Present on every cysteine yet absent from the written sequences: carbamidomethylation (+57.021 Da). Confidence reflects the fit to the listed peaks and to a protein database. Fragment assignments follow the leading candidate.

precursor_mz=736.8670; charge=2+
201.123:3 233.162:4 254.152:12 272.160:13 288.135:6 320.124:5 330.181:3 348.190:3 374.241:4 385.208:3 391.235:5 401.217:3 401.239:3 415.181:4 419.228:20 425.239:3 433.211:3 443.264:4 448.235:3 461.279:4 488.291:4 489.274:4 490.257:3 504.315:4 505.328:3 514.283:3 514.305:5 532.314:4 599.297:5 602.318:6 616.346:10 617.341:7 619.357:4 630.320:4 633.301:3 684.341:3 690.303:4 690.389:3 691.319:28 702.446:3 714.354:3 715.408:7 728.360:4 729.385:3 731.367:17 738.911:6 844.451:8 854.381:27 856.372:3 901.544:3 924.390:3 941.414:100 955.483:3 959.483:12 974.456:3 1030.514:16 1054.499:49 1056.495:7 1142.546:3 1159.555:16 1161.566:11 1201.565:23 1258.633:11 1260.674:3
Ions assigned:
201.123  SI internal
254.152  b3-H2O
272.160  b3
330.181  SIF-H2O internal
348.190  SIF internal
374.241  IFL internal
391.235  a4
401.217  b4-H2O
419.228  b4
448.235  y3
461.279  SIFL internal
504.315  a5
514.305  b5-H2O
532.314  b5
691.319  y5
854.381  y6
924.390  y7-NH3
941.414  y7
1054.499  y8
1201.565  y9
Proposed peptide: ASIFLSYNECLR - 50%; alternatively ASIFLSYNECIR - 50%
I/L variants: identical fragment masses.

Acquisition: The specimen is from Adineta vaga. Sample details: material: whole animal soluble protein extract. Digest: trypsin. Which instrument? timsTOF Pro.